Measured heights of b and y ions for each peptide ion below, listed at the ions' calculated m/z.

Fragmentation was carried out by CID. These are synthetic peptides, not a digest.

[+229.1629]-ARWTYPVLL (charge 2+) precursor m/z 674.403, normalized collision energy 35
m/z 608.856 (I 100) = b8++
m/z 552.314 (I 90) = b7++
m/z 502.779 (I 41) = b6++
m/z 1103.620 (I 25) = b7
m/z 907.499 (I 21) = b5
m/z 454.253 (I 8) = b5++
m/z 643.388 (I 8) = b3
m/z 441.307 (I 7) = y4
m/z 245.186 (I 5) = y2
m/z 604.370 (I 4) = y5
m/z 891.497 (I 4) = y7
m/z 744.435 (I 3) = b4
m/z 301.207 (I 2) = b1
m/z 372.721 (I 2) = b4++
m/z 457.308 (I 2) = b2
m/z 1004.552 (I 2) = b6
m/z 1047.599 (I 2) = y8
m/z 1216.704 (I 2) = b8

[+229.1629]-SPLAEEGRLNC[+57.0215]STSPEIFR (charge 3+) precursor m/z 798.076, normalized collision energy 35
m/z 1038.513 (I 100) = y18++
m/z 768.883 (I 91) = y13++
m/z 979.478 (I 71) = b16++
m/z 833.404 (I 43) = y14++
m/z 856.461 (I 29) = b6
m/z 727.419 (I 28) = b5
m/z 1036.020 (I 23) = b17++
m/z 1109.554 (I 22) = b18++
m/z 866.430 (I 19) = b14++
m/z 435.271 (I 17) = y3
m/z 317.202 (I 16) = b1
m/z 728.874 (I 15) = b11++
m/z 748.399 (I 14) = y6
m/z 598.376 (I 13) = b4
m/z 661.367 (I 11) = y5
m/z 933.444 (I 10) = y16++
m/z 936.479 (I 10) = y8
m/z 1096.509 (I 10) = y9
m/z 772.390 (I 8) = b12++
m/z 849.446 (I 8) = y7
m/z 527.339 (I 7) = b3
m/z 1210.552 (I 7) = y10
m/z 822.914 (I 6) = b13++
m/z 535.296 (I 5) = b8++
m/z 648.859 (I 5) = b10++
m/z 662.322 (I 5) = y11++
m/z 897.926 (I 4) = y15++
m/z 1323.636 (I 4) = y11
m/z 913.483 (I 3) = b7
m/z 322.187 (I 2) = y2
m/z 591.838 (I 2) = b9++
m/z 740.372 (I 2) = y12++
m/z 914.957 (I 2) = b15++
m/z 989.986 (I 2) = y17++
m/z 331.187 (I 1) = y5++

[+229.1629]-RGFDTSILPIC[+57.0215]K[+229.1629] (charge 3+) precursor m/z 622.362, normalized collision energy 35
m/z 560.322 (I 100) = b8++
m/z 746.443 (I 71) = y4
m/z 536.306 (I 31) = y2
m/z 373.725 (I 28) = y4++
m/z 503.780 (I 27) = b7++
m/z 1119.636 (I 17) = b8
m/z 353.198 (I 15) = b4++
m/z 430.267 (I 10) = y5++
m/z 1006.552 (I 10) = b7
m/z 665.390 (I 9) = b10++
m/z 649.390 (I 8) = y3
m/z 376.276 (I 6) = y1
m/z 447.238 (I 6) = b6++
m/z 608.848 (I 6) = b9++
m/z 745.405 (I 5) = b11++
m/z 859.527 (I 5) = y5
m/z 1160.691 (I 3) = y8
m/z 705.388 (I 2) = b4
m/z 893.468 (I 2) = b6
m/z 325.199 (I 1) = y3++

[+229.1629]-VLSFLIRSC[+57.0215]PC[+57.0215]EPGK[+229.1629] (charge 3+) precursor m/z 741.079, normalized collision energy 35
m/z 947.000 (I 100) = y14++
m/z 530.350 (I 92) = y3
m/z 846.444 (I 77) = b12++
m/z 890.458 (I 47) = y13++
m/z 916.476 (I 29) = y6
m/z 789.507 (I 21) = b5
m/z 329.239 (I 18) = b1
m/z 376.276 (I 18) = y1
m/z 529.355 (I 16) = b3
m/z 653.381 (I 14) = b9++
m/z 676.423 (I 14) = b4
m/z 902.591 (I 12) = b6
m/z 442.323 (I 11) = b2
m/z 773.408 (I 11) = y11++
m/z 660.324 (I 10) = y9++
m/z 1163.539 (I 10) = y8
m/z 659.393 (I 8) = y4
m/z 716.866 (I 8) = y10++
m/z 781.923 (I 8) = b11++
m/z 433.297 (I 7) = y2
m/z 458.742 (I 5) = y6++
m/z 1691.881 (I 5) = b12
m/z 1692.876 (I 5) = y12
m/z 330.200 (I 4) = y4++
m/z 819.423 (I 4) = y5
m/z 1076.507 (I 4) = y7
m/z 1305.755 (I 4) = b9
m/z 538.757 (I 3) = y7++
m/z 573.366 (I 3) = b8++
m/z 894.971 (I 3) = b13++
m/z 923.481 (I 3) = b14++
m/z 1058.692 (I 3) = b7
m/z 1145.724 (I 3) = b8

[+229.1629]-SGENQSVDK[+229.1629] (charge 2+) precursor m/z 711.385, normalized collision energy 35
m/z 1046.495 (I 100) = b8
m/z 376.276 (I 87) = y1
m/z 677.403 (I 15) = y4
m/z 617.309 (I 14) = b4
m/z 919.505 (I 14) = y6
m/z 491.303 (I 13) = y2
m/z 503.266 (I 13) = b3
m/z 1105.569 (I 12) = y8
m/z 931.468 (I 11) = b7
m/z 745.368 (I 9) = b5
m/z 1048.547 (I 9) = y7
m/z 590.371 (I 6) = y3
m/z 832.400 (I 6) = b6
m/z 374.224 (I 5) = b2
m/z 317.202 (I 3) = b1
m/z 805.462 (I 3) = y5
m/z 524.777 (I 2) = y7++

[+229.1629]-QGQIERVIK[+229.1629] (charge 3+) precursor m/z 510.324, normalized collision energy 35
m/z 586.372 (I 100) = y8++
m/z 489.360 (I 87) = y2
m/z 372.768 (I 68) = y4++
m/z 376.276 (I 55) = y1
m/z 588.428 (I 53) = y3
m/z 471.272 (I 40) = b6++
m/z 543.309 (I 38) = b3
m/z 785.435 (I 32) = b5
m/z 656.393 (I 30) = b4
m/z 577.348 (I 28) = b8++
m/z 358.229 (I 17) = b1
m/z 493.832 (I 15) = y6++
m/z 520.806 (I 9) = b7++
m/z 415.250 (I 6) = b2
m/z 437.290 (I 4) = y5++
m/z 744.529 (I 2) = y4

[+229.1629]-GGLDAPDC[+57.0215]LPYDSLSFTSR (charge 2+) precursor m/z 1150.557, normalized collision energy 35
m/z 572.324 (I 100) = b4
m/z 797.415 (I 65) = y7
m/z 1728.790 (I 64) = y15
m/z 1445.673 (I 44) = y12
m/z 855.441 (I 42) = b7
m/z 1503.699 (I 35) = b12
m/z 1657.753 (I 34) = y14
m/z 1128.556 (I 33) = b9
m/z 643.361 (I 22) = b5
m/z 1172.558 (I 21) = y10
m/z 1015.472 (I 10) = b8
m/z 457.297 (I 6) = b3
m/z 912.442 (I 6) = y8
m/z 1075.505 (I 6) = y9
m/z 344.213 (I 5) = b2
m/z 1285.642 (I 5) = y11
m/z 1388.672 (I 4) = b11
m/z 1560.700 (I 4) = y13
m/z 1703.815 (I 3) = b14
m/z 510.267 (I 2) = y4
m/z 597.299 (I 2) = y5
m/z 1590.731 (I 2) = b13
m/z 1843.817 (I 2) = y16
m/z 740.414 (I 1) = b6
m/z 829.380 (I 1) = y14++
m/z 922.412 (I 1) = y16++
m/z 1007.465 (I 1) = y18++
m/z 1937.915 (I 1) = b16

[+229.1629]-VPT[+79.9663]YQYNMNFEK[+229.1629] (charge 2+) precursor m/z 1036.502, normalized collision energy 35
m/z 1465.698 (I 100) = y9
m/z 1646.712 (I 88) = y10
m/z 823.860 (I 65) = y10++
m/z 329.239 (I 58) = b1
m/z 766.430 (I 58) = y4
m/z 1011.513 (I 58) = y6
m/z 1743.765 (I 58) = y11
m/z 376.276 (I 50) = y1
m/z 733.353 (I 50) = y9++
m/z 897.470 (I 50) = y5
m/z 872.386 (I 46) = y11++
m/z 1175.534 (I 46) = b7
m/z 1174.576 (I 42) = y7
m/z 1302.635 (I 38) = y8
m/z 898.427 (I 31) = b5
m/z 505.318 (I 27) = y2
m/z 652.387 (I 23) = y3
m/z 1696.728 (I 23) = b11
m/z 587.792 (I 19) = y7++
m/z 1061.491 (I 19) = b6
m/z 770.369 (I 12) = b4
m/z 1306.574 (I 12) = b8
m/z 426.291 (I 8) = b2
m/z 506.260 (I 8) = y6++
m/z 607.305 (I 8) = b3
m/z 1420.617 (I 8) = b9
m/z 1567.685 (I 8) = b10

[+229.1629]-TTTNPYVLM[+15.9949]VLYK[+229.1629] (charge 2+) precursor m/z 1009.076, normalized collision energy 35
m/z 647.356 (I 100) = b4
m/z 376.276 (I 60) = y1
m/z 907.472 (I 50) = b6
m/z 1370.796 (I 50) = y9
m/z 539.339 (I 40) = y2
m/z 652.423 (I 40) = y3
m/z 751.492 (I 30) = y4
m/z 1119.625 (I 30) = b8
m/z 533.313 (I 20) = b3
m/z 898.527 (I 20) = y5
m/z 1365.729 (I 20) = b10
m/z 1478.813 (I 20) = b11
m/z 1641.876 (I 20) = b12
m/z 1110.679 (I 10) = y7
m/z 1266.660 (I 10) = b9
m/z 1484.839 (I 10) = y10

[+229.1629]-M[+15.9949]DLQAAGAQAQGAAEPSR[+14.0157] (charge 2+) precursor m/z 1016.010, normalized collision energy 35
m/z 1156.571 (I 100) = y12
m/z 1539.787 (I 95) = y16
m/z 1227.608 (I 79) = y13
m/z 1298.645 (I 78) = y14
m/z 373.219 (I 52) = y3
m/z 1658.801 (I 47) = b15
m/z 875.449 (I 38) = b6
m/z 900.453 (I 37) = y9
m/z 701.358 (I 35) = y7
m/z 1426.703 (I 32) = y15
m/z 804.412 (I 29) = b5
m/z 1028.512 (I 29) = y10
m/z 492.233 (I 27) = b2
m/z 733.375 (I 27) = b4
m/z 829.416 (I 23) = y8
m/z 1099.549 (I 23) = y11
m/z 1654.814 (I 20) = y17
m/z 1131.567 (I 19) = b9
m/z 1330.662 (I 17) = b11
m/z 573.299 (I 14) = y5
m/z 1202.604 (I 14) = b10
m/z 502.262 (I 13) = y4
m/z 932.471 (I 13) = b7
m/z 1458.721 (I 12) = b13
m/z 605.317 (I 11) = b3
m/z 1529.758 (I 10) = b14
m/z 1003.508 (I 9) = b8
m/z 644.336 (I 8) = y6
m/z 377.206 (I 5) = b1
m/z 1387.684 (I 5) = b12
m/z 1842.885 (I 3) = b17
m/z 713.855 (I 2) = y15++

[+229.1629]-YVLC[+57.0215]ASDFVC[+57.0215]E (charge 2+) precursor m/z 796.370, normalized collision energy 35
m/z 1284.650 (I 100) = b9
m/z 836.454 (I 60) = b5
m/z 756.287 (I 52) = y6
m/z 308.091 (I 49) = y2
m/z 669.255 (I 32) = y5
m/z 492.302 (I 22) = b2
m/z 765.417 (I 22) = b4
m/z 1185.581 (I 22) = b8
m/z 1100.439 (I 20) = y9
m/z 605.386 (I 18) = b3
m/z 923.486 (I 16) = b6
m/z 407.159 (I 15) = y3
m/z 1038.513 (I 15) = b7
m/z 987.355 (I 9) = y8
m/z 554.228 (I 8) = y4
m/z 393.234 (I 7) = b1
m/z 827.324 (I 7) = y7
m/z 1199.507 (I 5) = y10

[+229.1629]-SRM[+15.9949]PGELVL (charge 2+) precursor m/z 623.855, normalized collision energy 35
m/z 558.308 (I 100) = b8++
m/z 508.773 (I 40) = b7++
m/z 452.231 (I 26) = b6++
m/z 1016.540 (I 6) = b7
m/z 473.303 (I 4) = b2
m/z 231.170 (I 2) = y2
m/z 627.371 (I 2) = y6
m/z 774.407 (I 2) = y7
m/z 903.456 (I 2) = b6